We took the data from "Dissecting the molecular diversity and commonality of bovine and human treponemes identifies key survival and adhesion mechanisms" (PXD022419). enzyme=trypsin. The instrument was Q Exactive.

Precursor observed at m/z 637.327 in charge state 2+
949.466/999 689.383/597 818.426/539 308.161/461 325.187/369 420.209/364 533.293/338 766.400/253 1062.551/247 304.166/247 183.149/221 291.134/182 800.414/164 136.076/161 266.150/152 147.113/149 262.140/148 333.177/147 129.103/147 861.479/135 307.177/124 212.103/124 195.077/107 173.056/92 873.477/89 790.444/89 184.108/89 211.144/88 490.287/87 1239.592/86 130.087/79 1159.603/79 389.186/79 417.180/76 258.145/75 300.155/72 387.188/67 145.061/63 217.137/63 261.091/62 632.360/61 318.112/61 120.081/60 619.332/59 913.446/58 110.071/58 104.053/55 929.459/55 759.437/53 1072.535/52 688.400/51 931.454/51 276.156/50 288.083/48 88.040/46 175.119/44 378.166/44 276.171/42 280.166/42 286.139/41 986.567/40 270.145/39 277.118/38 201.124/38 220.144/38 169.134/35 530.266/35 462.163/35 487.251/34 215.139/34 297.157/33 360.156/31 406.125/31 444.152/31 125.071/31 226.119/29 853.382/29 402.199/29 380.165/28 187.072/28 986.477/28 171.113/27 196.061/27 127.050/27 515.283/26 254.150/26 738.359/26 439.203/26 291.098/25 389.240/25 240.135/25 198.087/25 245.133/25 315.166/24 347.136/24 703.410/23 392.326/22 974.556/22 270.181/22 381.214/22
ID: NPIMEGVLSADK
Probability correct: 99%
Modifications: none | Cleavages seen: 11 of 11 | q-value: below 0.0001 | Measured neutral mass: 1272.639 Da
What each peak is: 88.040 immonium D, 104.053 immonium M, 129.103 y_1-H2O, 130.087 y_1-NH3, 147.113 y_1, 183.149 int PI-CO, 184.108 a_2, 187.072 int EG, 195.077 b_2-NH3, 201.124 int LS, 211.144 int PI, 212.103 b_2, 217.137 int IM-CO, 245.133 int IM, 261.091 int ME, 262.140 y_2, 270.181 int GVL, 286.139 int EGV, 307.177 b_3-H2O, 308.161 b_3-NH3, 315.166 y_3-H2O, 318.112 int MEG, 325.187 b_3, 333.177 y_3, 387.188 int LSAD, 402.199 y_4-H2O, 417.180 int MEGV, 420.209 y_4, 439.203 b_4-NH3, 515.283 y_5-H2O, 533.293 y_5, 632.360 y_6, 689.383 y_7, 800.414 y_8-H2O, 818.426 y_8, 931.454 y_9-H2O, 949.466 y_9, 1062.551 y_10, 1159.603 y_11
Probable co-eluting peptide: DGDGYFETIEK (2+), giving 173.056 b_2, 276.156 y_2, 288.083 b_3, 389.240 y_3, 490.287 y_4, 619.332 y_5, 766.400 y_6, 929.459 y_7, 986.477 y_8